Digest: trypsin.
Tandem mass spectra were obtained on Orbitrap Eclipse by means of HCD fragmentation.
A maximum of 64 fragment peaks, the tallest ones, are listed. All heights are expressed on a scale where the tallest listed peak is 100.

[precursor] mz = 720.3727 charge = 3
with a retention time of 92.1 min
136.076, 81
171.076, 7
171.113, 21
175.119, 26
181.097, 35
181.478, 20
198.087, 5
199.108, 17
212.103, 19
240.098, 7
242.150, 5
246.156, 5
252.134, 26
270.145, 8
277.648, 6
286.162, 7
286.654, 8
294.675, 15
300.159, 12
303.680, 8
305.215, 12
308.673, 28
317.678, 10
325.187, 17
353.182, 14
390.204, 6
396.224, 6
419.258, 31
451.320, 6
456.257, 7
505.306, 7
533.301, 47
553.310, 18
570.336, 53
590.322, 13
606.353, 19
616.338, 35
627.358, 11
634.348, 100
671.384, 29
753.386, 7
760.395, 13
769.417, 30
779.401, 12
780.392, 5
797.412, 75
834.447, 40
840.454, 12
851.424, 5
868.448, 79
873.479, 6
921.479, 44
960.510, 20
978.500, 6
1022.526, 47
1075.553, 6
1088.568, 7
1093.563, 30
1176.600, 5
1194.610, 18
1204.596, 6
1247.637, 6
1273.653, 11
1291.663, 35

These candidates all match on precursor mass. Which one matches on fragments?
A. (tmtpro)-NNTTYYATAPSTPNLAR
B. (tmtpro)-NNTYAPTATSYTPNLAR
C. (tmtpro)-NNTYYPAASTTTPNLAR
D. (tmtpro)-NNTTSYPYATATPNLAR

Select B ((tmtpro)-NNTYAPTATSYTPNLAR). b and y ions that find a matching peak: 7 for A, 15 for B, 10 for C and 7 for D.

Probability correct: 0.99
Fragment ions:
ion	m/z
b3	634.348
Y immonium	136.076
b5	868.448
b4	797.412
y5	570.336
y9	1022.526
b2	533.301
y8	921.479
y7	834.447
int PT-H2O	181.097
b3-H2O	616.338
y12	1291.663
b1	419.258
a4	769.417
y10	1093.563
y6	671.384
int APT-H2O	252.134
y1	175.119
int PT-CO	171.113
a3	606.353
int PN	212.103
y5-NH3	553.310
y11	1194.610
int PNL	325.187
int PT	199.108
b4-H2O	779.401
a5	840.454
cleaved tag	305.215
y12-H2O	1273.653
int APT	270.145
a2	505.306
y4-NH3	456.257
y10-H2O	1075.553
int PNLA	396.224
b4-NH3	780.392
y2	246.156
y11-H2O	1176.600
b5-NH3	851.424